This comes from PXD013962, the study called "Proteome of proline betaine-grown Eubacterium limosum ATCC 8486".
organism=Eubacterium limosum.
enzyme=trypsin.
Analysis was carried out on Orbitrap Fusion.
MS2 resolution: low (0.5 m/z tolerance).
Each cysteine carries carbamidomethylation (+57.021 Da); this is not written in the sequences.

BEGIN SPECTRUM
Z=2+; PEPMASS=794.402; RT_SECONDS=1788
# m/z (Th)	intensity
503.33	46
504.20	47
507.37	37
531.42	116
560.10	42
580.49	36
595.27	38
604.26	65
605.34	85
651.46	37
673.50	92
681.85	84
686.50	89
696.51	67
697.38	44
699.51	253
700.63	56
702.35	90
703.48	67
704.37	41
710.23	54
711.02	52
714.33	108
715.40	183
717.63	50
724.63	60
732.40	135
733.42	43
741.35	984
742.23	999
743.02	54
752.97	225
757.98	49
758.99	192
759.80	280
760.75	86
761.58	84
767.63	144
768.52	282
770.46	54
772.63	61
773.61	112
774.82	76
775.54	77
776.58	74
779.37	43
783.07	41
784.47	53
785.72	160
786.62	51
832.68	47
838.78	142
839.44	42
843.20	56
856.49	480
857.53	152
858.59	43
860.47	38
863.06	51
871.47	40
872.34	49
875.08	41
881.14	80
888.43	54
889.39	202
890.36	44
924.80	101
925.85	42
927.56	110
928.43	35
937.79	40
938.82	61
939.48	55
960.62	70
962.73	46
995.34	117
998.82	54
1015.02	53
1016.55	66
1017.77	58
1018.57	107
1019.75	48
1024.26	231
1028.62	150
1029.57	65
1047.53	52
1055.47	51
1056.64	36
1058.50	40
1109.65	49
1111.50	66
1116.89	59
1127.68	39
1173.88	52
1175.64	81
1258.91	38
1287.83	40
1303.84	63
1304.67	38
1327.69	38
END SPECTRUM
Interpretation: NAVQFTAPDLPAGMR
ID confidence: 0.99
Elemental formula: C69H110N20O21S; Calculated mass: 1586.7875 Da; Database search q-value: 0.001; Measured neutral mass: 1586.789 Da; Order taken from the database: N1-Q4, P8-L10, P11-R15
What each peak is: y5 at 531.42, b7-NH3 at 715.40, b7 at 732.40, b7 13C at 733.42, parent-H2O 2+ at 785.72, y8-NH3 at 839.44, y8 at 856.49, y8 13C at 857.53, y9 at 927.56, y9 13C at 928.43, y10 at 1028.62, y11 at 1175.64